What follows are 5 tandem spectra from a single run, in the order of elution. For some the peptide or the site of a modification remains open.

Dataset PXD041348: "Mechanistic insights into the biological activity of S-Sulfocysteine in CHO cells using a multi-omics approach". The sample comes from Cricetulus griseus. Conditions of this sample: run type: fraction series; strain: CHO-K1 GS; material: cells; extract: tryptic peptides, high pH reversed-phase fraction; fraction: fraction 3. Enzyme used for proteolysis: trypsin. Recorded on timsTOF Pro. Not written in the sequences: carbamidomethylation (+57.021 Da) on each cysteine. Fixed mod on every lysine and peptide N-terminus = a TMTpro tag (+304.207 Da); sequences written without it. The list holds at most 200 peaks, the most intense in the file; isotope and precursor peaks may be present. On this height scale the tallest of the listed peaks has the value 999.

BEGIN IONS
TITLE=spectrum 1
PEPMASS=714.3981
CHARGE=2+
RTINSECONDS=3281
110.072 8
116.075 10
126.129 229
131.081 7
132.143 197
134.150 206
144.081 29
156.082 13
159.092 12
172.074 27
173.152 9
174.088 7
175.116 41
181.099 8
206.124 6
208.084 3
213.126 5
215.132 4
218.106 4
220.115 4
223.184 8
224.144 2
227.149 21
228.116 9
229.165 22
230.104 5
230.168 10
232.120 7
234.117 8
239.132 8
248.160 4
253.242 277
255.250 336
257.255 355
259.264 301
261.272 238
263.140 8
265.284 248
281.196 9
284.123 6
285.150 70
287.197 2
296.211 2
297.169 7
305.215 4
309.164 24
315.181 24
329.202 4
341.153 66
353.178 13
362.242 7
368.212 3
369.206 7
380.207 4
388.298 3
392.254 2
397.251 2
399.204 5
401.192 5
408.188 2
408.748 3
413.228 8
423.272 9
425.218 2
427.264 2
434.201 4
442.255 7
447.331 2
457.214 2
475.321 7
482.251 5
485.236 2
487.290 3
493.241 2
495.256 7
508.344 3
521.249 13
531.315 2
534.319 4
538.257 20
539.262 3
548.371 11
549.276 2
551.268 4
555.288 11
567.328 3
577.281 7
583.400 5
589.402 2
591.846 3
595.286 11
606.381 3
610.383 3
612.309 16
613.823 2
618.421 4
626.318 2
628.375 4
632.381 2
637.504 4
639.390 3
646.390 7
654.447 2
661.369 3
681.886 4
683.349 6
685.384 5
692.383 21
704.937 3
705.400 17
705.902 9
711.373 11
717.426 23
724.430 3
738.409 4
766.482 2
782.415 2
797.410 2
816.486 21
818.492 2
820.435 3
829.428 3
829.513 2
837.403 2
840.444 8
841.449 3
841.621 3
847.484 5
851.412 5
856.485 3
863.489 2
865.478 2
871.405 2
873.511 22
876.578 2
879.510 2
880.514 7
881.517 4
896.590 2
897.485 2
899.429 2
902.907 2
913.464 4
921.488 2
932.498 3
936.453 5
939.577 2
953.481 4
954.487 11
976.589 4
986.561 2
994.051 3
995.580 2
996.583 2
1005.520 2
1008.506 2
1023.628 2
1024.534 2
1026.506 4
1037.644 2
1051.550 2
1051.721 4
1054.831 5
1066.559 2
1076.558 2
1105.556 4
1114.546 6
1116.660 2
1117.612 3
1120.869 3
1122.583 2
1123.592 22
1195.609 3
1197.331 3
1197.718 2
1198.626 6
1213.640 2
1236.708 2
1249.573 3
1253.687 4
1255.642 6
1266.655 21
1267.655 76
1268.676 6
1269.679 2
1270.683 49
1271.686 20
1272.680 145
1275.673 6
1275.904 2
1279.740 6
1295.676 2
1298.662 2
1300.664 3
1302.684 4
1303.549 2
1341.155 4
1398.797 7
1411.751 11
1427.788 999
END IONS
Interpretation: GINGAVGPP[+15.9949]GP[+15.9949]R
Posterior probability: 20%
Runners-up: GINGAVGP[+15.9949]P[+15.9949]GPR (prob. 20%)
Fragment ions (best match): 1427.788 = precursor | 126.129 = tag reporter | 134.150 = tag reporter | 132.143 = tag reporter | 175.116 = y1 | 717.426 = b5 | 1123.592 = b10-NH3 | 873.511 = b7 | 816.486 = b6 | 538.257 = y5-NH3 | 705.400 = precursor-H2O++ | 612.309 = y6 | 595.286 = y6-NH3 | 711.373 = y7 | 555.288 = y5 | 705.902 = precursor-H2O++ M+1 | 646.390 = b4 | 475.321 = b2 | 362.242 = b1 | 936.453 = y10-NH3 | 1253.687 = b11 | 305.215 = tag ion | 628.375 = b4-H2O | 953.481 = y10 | 856.485 = b7-NH3 | 539.262 = y5-NH3 M+1 | 782.415 = y8 | 1066.559 = y11 | 447.331 = a2

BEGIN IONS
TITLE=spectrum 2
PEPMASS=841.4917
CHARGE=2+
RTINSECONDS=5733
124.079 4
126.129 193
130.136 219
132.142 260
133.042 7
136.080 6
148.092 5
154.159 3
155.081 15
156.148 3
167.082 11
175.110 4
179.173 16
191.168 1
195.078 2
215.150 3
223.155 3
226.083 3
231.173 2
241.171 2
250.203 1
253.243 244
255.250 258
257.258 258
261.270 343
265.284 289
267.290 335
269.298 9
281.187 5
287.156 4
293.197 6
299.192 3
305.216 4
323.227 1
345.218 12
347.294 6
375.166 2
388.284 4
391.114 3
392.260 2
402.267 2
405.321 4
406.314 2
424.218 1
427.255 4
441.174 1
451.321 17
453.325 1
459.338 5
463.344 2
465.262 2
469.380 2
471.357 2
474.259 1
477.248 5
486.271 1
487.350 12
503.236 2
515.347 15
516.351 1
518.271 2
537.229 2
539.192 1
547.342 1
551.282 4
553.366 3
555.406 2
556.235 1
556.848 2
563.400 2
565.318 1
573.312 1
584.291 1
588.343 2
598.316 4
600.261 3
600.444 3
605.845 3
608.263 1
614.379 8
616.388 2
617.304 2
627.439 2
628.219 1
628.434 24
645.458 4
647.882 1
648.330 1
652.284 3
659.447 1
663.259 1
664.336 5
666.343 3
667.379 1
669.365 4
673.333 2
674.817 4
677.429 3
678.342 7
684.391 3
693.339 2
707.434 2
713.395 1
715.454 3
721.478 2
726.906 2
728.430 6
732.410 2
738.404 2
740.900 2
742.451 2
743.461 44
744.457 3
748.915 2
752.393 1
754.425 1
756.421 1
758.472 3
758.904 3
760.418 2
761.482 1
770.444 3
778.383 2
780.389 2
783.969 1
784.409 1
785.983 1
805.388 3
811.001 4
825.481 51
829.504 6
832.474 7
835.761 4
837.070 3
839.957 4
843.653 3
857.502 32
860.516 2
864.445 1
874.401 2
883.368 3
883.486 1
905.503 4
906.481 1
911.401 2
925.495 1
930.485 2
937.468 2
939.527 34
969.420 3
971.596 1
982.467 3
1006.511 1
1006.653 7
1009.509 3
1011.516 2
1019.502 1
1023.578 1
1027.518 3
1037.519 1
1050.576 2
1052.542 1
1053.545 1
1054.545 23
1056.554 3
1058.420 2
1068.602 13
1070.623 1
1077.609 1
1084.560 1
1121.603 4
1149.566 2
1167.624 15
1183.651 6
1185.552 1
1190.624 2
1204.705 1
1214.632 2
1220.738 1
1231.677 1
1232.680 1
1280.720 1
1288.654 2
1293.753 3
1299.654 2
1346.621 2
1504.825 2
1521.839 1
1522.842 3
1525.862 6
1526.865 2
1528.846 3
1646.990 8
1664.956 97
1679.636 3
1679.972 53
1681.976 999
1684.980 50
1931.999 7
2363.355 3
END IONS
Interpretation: PLIDNPNYK
Posterior probability: 90%
Chemical formula: C65[13C]14H126N14[15N]4O21
Precursor mass error: -0.4 ppm
Bonds covered: 8 of 8
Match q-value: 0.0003
Residues whose order the peaks leave open: none
Fragment ions: 1681.976 = precursor | 132.142 = tag reporter | 130.136 = tag reporter | 126.129 = tag reporter | 825.481 = y4 | 743.461 = b4 | 939.527 = y5 | 857.502 = b5 | 628.434 = b3 | 1054.545 = y6 | 451.321 = y1 | 515.347 = b2 | 1167.624 = y7 | 1068.602 = b7 | 487.350 = a2 | 614.379 = y2 | 832.474 = precursor-H2O++ | 728.430 = y3 | 829.504 = a5 | 305.216 = tag ion | 600.444 = a3 | 402.267 = b1 | 1050.576 = b7-H2O | 1214.632 = b8-NH3 | 1231.677 = b8 | 516.351 = b2 M+1 | 1232.680 = b8 M+1 | 1037.519 = y6-NH3 | 1280.720 = y8

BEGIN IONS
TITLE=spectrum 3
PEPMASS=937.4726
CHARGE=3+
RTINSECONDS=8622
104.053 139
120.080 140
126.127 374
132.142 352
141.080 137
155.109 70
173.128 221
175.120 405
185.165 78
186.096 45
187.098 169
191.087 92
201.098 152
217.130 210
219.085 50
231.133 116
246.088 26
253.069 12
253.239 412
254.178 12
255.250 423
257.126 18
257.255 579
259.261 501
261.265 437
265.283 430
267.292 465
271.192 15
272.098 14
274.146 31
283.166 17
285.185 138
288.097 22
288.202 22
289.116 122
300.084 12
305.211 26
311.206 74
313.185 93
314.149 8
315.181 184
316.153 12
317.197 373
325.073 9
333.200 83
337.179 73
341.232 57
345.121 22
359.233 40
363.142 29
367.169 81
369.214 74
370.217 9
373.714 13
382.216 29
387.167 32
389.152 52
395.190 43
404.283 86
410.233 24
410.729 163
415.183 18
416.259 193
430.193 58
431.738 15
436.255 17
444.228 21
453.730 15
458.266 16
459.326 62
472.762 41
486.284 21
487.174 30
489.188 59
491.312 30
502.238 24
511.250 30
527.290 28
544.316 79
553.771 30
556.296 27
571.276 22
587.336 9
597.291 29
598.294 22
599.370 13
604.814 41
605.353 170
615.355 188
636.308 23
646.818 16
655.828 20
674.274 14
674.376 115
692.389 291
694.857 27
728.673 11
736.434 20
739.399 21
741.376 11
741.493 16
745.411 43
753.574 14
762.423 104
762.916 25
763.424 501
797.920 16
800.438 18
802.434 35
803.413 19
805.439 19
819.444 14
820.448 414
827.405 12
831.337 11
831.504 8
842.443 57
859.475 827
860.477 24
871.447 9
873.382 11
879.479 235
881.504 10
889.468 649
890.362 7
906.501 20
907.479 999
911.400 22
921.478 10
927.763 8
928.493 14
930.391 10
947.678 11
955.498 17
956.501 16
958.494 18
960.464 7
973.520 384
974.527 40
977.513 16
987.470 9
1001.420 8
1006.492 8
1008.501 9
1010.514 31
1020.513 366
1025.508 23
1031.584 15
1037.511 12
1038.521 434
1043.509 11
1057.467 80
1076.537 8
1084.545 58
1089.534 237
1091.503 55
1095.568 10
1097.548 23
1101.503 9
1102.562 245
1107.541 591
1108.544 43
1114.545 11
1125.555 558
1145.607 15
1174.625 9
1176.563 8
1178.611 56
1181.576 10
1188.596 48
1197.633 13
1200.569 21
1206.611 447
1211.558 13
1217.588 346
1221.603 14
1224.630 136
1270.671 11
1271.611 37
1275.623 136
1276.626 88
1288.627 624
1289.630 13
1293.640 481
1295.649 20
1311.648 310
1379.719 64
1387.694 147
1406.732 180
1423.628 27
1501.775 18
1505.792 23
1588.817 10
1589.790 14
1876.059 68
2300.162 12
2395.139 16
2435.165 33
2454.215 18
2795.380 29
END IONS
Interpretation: none found

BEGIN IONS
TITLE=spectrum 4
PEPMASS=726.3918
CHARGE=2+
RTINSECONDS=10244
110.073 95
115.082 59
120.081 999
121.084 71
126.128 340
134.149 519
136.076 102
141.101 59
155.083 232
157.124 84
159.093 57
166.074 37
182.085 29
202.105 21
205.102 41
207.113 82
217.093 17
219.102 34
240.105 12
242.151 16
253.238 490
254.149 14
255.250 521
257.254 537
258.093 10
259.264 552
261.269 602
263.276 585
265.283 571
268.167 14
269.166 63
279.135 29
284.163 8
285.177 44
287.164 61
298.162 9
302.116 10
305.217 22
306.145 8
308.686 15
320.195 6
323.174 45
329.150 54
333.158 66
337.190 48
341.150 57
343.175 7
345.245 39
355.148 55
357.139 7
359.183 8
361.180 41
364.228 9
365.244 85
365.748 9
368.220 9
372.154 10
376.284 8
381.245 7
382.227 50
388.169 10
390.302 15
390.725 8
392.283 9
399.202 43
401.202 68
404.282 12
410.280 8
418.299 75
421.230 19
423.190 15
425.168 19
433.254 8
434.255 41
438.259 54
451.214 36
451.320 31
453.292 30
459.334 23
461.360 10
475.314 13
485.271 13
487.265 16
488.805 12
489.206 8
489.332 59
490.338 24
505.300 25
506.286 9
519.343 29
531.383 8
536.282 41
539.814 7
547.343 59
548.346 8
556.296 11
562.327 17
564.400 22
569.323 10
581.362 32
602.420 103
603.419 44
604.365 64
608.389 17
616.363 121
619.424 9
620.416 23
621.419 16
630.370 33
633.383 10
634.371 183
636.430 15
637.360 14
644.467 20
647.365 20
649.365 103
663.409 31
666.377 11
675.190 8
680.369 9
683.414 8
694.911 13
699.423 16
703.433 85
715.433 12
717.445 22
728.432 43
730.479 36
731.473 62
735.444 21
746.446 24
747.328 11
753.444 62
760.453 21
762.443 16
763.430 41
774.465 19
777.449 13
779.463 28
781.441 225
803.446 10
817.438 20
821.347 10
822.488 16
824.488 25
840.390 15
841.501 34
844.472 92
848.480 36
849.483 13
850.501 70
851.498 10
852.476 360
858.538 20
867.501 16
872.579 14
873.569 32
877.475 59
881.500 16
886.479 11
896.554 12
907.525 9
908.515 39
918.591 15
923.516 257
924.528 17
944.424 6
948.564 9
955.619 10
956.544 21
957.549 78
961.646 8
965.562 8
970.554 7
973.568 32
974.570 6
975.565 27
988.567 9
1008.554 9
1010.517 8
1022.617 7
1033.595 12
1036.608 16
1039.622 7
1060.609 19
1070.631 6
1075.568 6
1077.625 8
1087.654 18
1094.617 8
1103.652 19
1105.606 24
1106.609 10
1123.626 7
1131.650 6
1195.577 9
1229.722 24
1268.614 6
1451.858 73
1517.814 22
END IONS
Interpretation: ELSFAALSFY
Posterior probability: 99%
Chemical formula: C64[13C]7H103N11[15N]2O19
Precursor mass error: +1.5 ppm
Bonds covered: 8 of 9
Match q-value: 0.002
Residues whose order the peaks leave open: F9-Y10
Fragment ions: 120.081 = Imm-F | 134.149 = tag reporter | 852.476 = b5 | 126.128 = tag reporter | 923.516 = b6 | 781.441 = b4 | 634.371 = b3 | 616.363 = b3-H2O | 136.076 = Imm-Y | 121.084 = Imm-F M+1 | 753.444 = a4 | 547.343 = b2 | 329.150 = y2 | 763.430 = b4-H2O | 434.255 = b1 | 519.343 = a2 | 824.488 = a5 | 1105.606 = b8-H2O | 305.217 = tag ion | 1036.608 = b7 | 1106.609 = b8-H2O M+1 | 548.346 = b2 M+1 | 306.145 = int(SFA) | 1123.626 = b8

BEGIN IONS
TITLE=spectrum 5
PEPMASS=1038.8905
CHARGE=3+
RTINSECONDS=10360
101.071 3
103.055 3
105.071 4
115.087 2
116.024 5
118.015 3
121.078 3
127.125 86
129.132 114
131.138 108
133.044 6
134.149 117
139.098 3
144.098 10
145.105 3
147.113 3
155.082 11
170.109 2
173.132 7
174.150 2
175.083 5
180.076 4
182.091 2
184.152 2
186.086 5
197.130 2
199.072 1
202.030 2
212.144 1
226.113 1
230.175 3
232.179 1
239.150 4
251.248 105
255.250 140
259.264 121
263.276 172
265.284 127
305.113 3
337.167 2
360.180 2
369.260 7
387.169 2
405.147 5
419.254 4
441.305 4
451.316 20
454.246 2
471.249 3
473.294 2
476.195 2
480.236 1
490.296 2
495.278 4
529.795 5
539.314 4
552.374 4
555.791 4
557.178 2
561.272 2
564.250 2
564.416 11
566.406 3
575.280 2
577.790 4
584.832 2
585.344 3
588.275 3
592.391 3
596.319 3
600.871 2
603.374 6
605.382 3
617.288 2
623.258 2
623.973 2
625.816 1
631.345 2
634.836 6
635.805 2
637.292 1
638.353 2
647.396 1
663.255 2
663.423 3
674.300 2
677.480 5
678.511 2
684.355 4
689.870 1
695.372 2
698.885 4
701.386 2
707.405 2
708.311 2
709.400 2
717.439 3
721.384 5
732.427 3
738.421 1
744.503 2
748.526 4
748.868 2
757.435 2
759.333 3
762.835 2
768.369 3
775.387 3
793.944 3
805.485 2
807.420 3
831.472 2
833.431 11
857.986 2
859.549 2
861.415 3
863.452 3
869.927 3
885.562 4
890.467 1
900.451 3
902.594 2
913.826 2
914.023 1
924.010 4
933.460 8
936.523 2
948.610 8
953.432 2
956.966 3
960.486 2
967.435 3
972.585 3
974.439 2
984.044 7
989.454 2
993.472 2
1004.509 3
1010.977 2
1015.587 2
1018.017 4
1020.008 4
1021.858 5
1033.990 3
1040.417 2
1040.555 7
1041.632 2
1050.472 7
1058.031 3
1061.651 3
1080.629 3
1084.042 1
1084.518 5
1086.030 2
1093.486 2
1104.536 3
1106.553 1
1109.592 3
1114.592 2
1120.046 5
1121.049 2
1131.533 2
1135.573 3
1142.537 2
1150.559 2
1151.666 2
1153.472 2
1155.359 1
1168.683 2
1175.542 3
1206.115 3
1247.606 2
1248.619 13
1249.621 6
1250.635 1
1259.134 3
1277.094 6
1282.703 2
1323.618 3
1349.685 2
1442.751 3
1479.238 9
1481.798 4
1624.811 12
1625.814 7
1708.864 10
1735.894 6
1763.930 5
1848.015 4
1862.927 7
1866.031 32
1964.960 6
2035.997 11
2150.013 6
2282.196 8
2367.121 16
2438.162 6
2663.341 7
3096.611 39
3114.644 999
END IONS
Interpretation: NAIDDGCVVPGAGAIEVAMAEALIK, carrying a sodium ion in place of a proton (+21.982 Da) at an undetermined site
Posterior probability: 40%
Fragment ions: 3114.644 = precursor | 134.149 = tag reporter | 129.132 = tag reporter | 131.138 = tag reporter | 127.125 = tag reporter | 451.316 = y1 | 2367.121 = b21 | 1248.619 = b9 | 2035.997 = b18 | 833.431 = b5 | 948.610 = y6 | 2282.196 = y20 | 1964.960 = b17 | 603.374 = b3 | 2150.013 = b19-NH3 | 2438.162 = b22 | 133.044 = Imm-C(cam) | 1249.621 = b9 M+1 | 677.480 = y3 | 419.254 = b1 | 748.526 = y4 | 490.296 = b2 | 1131.533 = b8-H2O | 859.549 = y5-H2O | 757.435 = y11++ | 1250.635 = b9 M+2